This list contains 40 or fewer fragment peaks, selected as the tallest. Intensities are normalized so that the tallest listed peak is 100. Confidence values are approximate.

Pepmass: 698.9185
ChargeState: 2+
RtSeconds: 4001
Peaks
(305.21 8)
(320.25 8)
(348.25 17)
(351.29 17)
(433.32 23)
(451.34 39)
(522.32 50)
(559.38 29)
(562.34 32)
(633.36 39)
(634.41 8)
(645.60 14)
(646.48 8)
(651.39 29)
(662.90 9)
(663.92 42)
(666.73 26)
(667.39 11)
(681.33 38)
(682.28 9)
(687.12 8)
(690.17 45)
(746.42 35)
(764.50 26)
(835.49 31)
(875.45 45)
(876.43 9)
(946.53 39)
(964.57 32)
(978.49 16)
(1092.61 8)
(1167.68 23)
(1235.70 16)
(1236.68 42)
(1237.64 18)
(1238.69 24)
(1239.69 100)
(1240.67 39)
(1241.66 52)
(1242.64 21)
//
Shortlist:
#1 [TMTpro]-QEALEAK[TMTpro] - 0.99
PTMs: a TMTpro tag on the N-terminus and a TMTpro tag on K7
Chemical formula: C49[13C]14H107N11[15N]4O19
Calculated mass: 1395.8219 Da
Mass error: +0.4 ppm
Bonds covered: 6 of 6
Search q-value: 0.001
From protein: Chromatin assembly factor 1 subunit A (CHAF1A, Q13111)
Location: 412-418
Residues the ladder does not order: none
Assigned peaks: y1+ (451.34) | y2+ (522.32) | y3+ (651.39) | y4+ (764.50) | y5+ (835.49) | y6+ (964.57) | b1+ (433.32) | b2+ (562.34) | b3+ (633.36) | b4+ (746.42) | b5+ (875.45) | b6+ (946.53) | prec-H2O++ (690.17) | b5+ isotope (876.43)

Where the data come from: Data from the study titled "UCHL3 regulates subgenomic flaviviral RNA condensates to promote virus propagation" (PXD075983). The sample comes from Homo sapiens. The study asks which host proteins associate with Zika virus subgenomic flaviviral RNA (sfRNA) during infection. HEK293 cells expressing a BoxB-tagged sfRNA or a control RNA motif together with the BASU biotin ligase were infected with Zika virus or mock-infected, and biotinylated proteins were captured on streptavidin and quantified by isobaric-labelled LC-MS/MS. Conditions of this sample: strain: HEK293; material: streptavidin pulldown of cell lysate; extract: biotinylated proteins (BASU proximity labelling, streptavidin enrichment); mixed conditions: ZIKV sfRNA-BoxB or control RNA motif, Zika virus or mock infection. The proteins were cleaved with trypsin. Mass spectrometer: Q Exactive HF. Fragmentation method: CID. Expect fragment mass errors of up to 0.5 m/z.